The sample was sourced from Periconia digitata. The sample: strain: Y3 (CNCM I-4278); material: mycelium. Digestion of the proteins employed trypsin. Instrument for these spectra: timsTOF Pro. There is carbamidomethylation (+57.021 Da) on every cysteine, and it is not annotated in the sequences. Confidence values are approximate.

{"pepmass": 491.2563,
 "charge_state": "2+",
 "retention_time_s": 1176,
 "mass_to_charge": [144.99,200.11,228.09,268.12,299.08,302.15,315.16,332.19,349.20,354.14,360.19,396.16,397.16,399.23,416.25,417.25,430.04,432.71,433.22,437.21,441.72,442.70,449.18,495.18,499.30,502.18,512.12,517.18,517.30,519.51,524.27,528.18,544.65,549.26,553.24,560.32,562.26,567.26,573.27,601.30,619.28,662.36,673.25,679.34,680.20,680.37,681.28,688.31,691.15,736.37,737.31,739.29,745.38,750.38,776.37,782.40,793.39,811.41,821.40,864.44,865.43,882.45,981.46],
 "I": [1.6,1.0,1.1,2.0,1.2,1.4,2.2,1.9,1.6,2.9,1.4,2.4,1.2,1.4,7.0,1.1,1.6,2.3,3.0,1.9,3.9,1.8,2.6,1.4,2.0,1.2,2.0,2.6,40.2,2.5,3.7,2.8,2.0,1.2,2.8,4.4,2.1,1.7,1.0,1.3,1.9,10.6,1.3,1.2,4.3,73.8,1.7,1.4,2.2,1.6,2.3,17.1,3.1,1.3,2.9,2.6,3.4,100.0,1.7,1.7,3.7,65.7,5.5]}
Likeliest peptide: VAMYTIAGR (prob. 0.99)
Mass error: -13.5 ppm | Matched intensity: 74% | Backbone bonds with an ion: 7 of 8 | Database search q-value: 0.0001 | Source protein: ATP synthase subunit K, mitochondrial (PDIGIT_LOCUS10262, A0A9W4UMX0) | Location: 2-10 | Taxon: Periconia digitata | Precursor neutral mass: 980.498 Da | Residues whose order the peaks leave open: G8-R9
Peak annotations: 416.25 = y4, 517.30 = y5 +T, 680.37 = y6 +Y, 811.41 = y7 +M, 882.45 = y8 +A, 441.72 = y8 2+, 302.15 = b3 +VAM, 679.34 = b6 +YTI, 750.38 = b7 +A, 399.23 = y4-NH3, 499.30 = y5-H2O, 662.36 = y6-H2O, 793.39 = y7-H2O, 864.44 = y8-H2O, 865.43 = y8-NH3, 432.71 = y8-H2O 2+, 433.22 = y8-NH3 2+